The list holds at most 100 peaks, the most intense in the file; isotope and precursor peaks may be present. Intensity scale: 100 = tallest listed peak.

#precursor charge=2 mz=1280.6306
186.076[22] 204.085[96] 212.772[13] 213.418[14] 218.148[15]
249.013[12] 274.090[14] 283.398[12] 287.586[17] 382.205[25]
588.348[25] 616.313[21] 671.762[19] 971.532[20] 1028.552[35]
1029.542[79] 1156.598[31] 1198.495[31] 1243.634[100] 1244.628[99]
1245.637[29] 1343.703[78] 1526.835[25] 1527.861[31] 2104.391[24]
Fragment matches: y_2 (218.148) | y_5 (588.348) | y_9 (971.532) | y_10 (1028.552) | y_12 (1156.598) | y_13 (1243.634) | y_16 (1526.835) | internal PGLN (382.205) | y_13 iso1 (1244.628) | y_13 iso2 (1245.637)
Possible peptides:
* EDC[Propionamide]PGLNYAALVSGAGPSQAALWAK [90%]
Chemical formula: C113H174N30O36S; Calculated monoisotopic mass: 2559.2428 Da; Error: +1.5 ppm; Cleavages seen: 7 of 24; Protein match: Nicotinate-nucleotide pyrophosphorylase [carboxylating] (QPRT, Q15274); Location: 25-49; Taxon: Homo sapiens; Observed mass: 2559.247 Da

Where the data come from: Source organism: Homo sapiens. Conditions of this sample: material: brain tissue, Brodmann area 39; extract: sarkosyl-insoluble fraction; clinical group: Pick's disease. Enzyme used for proteolysis: trypsin. Spectra were acquired by HCD fragmentation; the instrument was Q Exactive HF.